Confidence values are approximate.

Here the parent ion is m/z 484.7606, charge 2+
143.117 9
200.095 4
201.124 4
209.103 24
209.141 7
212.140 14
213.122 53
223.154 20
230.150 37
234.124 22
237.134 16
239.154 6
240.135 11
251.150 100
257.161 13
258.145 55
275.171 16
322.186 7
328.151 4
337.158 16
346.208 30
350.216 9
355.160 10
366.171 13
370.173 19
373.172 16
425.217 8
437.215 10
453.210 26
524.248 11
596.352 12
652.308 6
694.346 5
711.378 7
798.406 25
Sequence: (cam)-LSDLHAQK (highly likely)
PTMs: carbamidomethylation on the N-terminus | Calculated mass: 967.5087 Da | Mass error: -2.1 ppm | Backbone bonds with an ion: 5 of 7 | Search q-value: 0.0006 | Precursor neutral mass: 967.507 Da
Peaks accounted for: y2 at 275.171; y3 at 346.208; y5 at 596.352; y6 at 711.378; y7 at 798.406; b2 at 258.145; b3 at 373.172; b6 at 694.346; y2-H2O at 257.161; b2-H2O at 240.135; b3-H2O at 355.160; a1 at 143.117; a2 at 230.150; LHA internal at 322.186; DLHA internal at 437.215; SDLH internal at 453.210

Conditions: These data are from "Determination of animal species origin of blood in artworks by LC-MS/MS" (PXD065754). The sample: extract: tryptic peptide digest. Digestion was done with trypsin. Run on timsTOF HT.